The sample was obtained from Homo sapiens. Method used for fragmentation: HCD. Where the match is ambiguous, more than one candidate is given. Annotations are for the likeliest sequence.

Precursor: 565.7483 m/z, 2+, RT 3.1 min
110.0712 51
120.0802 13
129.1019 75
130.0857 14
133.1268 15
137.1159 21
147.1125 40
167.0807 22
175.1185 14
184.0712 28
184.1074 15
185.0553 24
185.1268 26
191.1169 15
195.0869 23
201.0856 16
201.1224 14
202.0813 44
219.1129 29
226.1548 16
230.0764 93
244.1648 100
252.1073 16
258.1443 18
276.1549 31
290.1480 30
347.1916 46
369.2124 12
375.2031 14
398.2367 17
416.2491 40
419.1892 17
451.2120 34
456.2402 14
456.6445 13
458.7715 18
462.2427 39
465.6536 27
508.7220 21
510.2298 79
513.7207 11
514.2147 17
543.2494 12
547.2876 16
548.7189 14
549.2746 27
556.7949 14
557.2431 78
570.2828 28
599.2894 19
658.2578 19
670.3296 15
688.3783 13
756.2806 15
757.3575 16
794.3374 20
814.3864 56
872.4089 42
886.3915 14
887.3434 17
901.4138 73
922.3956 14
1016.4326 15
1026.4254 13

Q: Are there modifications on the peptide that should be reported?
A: No modifications to list.

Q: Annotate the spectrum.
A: H immonium 110.0712 | y1-H2O 129.1019 | y1-NH3 130.0857 | y1 147.1125 | a2 202.0813 | y2-H2O 226.1548 | b2 230.0764 | y2 244.1648 | y3 375.2031 | y9++ 451.2120 | y4 462.2427 | y10++ 508.7220 | precursor-NH3++ 557.2431 | y5 599.2894 | y6 670.3296 | b8 756.2806 | y7 757.3575 | y8 814.3864 | b9 887.3434 | y9 901.4138 | y10 1016.4326

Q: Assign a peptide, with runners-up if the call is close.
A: NDSGSAHSMPK
Posterior probability: 99%

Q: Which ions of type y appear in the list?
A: y1, y2, y3, y4, y5, y6, y7, y8, y9 and y10.

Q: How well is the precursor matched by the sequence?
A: theoretical_mz=565.7484; error=-0.2 ppm.